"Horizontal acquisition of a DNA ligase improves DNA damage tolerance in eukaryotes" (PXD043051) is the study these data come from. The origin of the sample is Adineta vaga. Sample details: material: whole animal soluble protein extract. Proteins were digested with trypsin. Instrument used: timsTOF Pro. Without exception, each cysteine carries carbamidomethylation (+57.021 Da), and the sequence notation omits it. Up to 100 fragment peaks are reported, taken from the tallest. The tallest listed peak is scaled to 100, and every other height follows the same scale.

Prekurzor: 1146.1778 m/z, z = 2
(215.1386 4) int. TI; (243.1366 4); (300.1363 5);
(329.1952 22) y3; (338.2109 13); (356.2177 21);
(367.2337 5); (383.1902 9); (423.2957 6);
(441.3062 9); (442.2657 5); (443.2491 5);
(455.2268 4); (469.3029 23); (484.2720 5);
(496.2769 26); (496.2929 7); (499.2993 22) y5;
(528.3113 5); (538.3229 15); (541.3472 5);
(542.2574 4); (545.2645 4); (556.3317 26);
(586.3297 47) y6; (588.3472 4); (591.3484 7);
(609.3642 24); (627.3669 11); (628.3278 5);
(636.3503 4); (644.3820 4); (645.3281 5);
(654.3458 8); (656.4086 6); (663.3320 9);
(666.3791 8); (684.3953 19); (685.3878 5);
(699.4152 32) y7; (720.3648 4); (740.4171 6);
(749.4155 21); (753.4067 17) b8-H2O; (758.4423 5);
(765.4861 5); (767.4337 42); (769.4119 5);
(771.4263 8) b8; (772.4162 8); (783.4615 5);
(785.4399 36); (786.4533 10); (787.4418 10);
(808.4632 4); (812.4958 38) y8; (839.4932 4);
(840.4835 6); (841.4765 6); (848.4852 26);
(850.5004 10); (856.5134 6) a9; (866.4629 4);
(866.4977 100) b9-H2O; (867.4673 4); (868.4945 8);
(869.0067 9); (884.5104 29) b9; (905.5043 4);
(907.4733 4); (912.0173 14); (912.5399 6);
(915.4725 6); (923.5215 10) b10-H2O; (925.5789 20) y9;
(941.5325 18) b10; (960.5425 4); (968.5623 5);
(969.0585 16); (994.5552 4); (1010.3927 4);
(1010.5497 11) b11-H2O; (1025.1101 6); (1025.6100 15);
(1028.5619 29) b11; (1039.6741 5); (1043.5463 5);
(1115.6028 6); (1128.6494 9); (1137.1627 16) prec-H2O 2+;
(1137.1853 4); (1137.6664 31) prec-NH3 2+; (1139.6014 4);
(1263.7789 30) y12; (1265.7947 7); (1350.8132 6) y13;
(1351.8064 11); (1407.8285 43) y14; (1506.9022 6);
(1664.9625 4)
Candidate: EVILSAGTIGSPQLLLLSGIGPR 0.90
PTMs: none; Calculated mass: 2290.3260 Da; Intensity explained: 43%; Bond coverage: 10 of 22; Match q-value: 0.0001; Neutral mass: 2290.341 Da; Stretches of unproven order: E1-T8, P12-L14, G19-I20, G21-R23